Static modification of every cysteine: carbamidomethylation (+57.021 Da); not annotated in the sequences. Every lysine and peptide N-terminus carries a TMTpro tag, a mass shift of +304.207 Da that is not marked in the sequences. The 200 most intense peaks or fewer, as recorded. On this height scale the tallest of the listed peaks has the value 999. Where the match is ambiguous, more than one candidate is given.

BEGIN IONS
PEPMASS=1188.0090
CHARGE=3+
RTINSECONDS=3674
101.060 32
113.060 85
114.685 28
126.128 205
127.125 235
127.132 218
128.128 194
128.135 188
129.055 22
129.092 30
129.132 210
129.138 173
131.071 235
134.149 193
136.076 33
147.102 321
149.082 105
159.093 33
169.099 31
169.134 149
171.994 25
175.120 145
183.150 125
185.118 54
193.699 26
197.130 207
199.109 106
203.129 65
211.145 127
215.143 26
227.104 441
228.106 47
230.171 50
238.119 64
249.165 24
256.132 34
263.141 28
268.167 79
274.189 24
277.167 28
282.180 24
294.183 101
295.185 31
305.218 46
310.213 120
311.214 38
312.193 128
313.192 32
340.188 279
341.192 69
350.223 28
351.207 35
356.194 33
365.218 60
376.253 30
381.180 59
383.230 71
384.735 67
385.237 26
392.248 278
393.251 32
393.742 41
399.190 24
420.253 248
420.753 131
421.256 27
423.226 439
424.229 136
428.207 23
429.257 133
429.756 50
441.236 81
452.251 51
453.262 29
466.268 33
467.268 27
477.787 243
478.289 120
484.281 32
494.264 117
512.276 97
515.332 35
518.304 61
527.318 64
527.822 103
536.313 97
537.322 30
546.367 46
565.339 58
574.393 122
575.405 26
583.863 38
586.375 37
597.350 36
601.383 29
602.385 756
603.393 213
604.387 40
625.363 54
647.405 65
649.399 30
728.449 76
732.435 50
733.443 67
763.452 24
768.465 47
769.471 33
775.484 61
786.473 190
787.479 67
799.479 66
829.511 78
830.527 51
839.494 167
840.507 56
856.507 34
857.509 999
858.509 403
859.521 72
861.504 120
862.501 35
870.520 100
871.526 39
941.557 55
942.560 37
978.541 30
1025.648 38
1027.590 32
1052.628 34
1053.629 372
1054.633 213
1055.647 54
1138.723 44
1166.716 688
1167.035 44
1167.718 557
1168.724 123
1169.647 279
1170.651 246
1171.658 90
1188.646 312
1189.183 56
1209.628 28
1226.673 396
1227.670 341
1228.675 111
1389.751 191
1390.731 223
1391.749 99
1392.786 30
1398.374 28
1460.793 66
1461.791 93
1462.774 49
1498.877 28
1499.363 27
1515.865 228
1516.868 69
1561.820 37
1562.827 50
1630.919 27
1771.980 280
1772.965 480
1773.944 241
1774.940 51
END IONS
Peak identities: b6 (857.509), b3 (602.385), b9 (1166.716), b9 isotope (1167.718), internal PE (227.104), b6 isotope (858.509), y14 (1226.673), b8 (1053.629), y14 isotope (1227.670), y19 (1771.980), y13 (1169.647), internal LPE (340.188), b1 (392.248), y13 isotope (1170.651), reporter ion (127.125), reporter ion (127.132), b8 isotope (1054.633), b3 isotope (603.393), reporter ion (129.132), internal PV (197.130), reporter ion (126.128), reporter ion (128.128), reporter ion (134.149), y15 (1389.751), b5 (786.473), reporter ion (128.135), reporter ion (129.138), b6-H2O (839.494), internal PV-CO (169.134), y1 (175.120), internal PLT (312.193), internal PL (211.145), internal PL-CO (183.150), b9 2nd isotope (1168.724), a3 (574.393), internal PVL (310.213), y14 2nd isotope (1228.675), internal PE-CO (199.109), internal PLT-H2O (294.183), y10 (870.520), internal PVLPE (536.313), internal PELTA (512.276), y13 2nd isotope (1171.658), internal PELT (441.236), internal APV (268.167), a6 (829.511), y8 (728.449), internal TAIP (383.230), internal LPE isotope (341.192), b5 isotope (787.479), y9 (799.479), internal PSA-H2O (238.119), internal PSAPVL (565.339), y11 (941.557), internal PELTAI (625.363), internal PSAPV (452.251), y17 isotope (1562.827), internal PE isotope (228.106), b5-H2O (768.465), cleaved tag (305.218), a9 (1138.723), y10 isotope (871.526), internal PVL isotope (311.214), y11 isotope (942.560), y6 (586.375), y17 (1561.820), y5 (515.332), internal PSA (256.132), internal PLPSA (466.268), b5-H2O isotope (769.471), imm Y (136.076), b1 isotope (393.251), internal AP (169.099), internal PLT-H2O isotope (295.185), y21 2+ (978.541), internal PVLPEL (649.399), y2 (274.189)
Peptide call: SPLPSAPVLPELTAIPLTAYGPMAAAAAAAAVVR - firm, 99%
Formula: C157[13C]7H270N38[15N]2O45S; Calculated monoisotopic mass: 3560.9965 Da; Precursor mass error: +2.4 ppm; Intensity explained: 65%; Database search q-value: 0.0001; Protein: RNA-binding protein Musashi homolog 1 (Msi1, Q61474); Species: Mus musculus; Residues the ladder does not order: P2-L3, P4-S5, P7-V8, P10-T13, A14-I15, P16-L17, T18-A19, P22-M23, A30-V32

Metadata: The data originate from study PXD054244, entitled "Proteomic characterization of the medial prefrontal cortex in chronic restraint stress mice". The sample analysed here came from Mus musculus. Conditions of this sample: material: medial prefrontal cortex. The digestion used trypsin. Spectrometer: Orbitrap Fusion Lumos.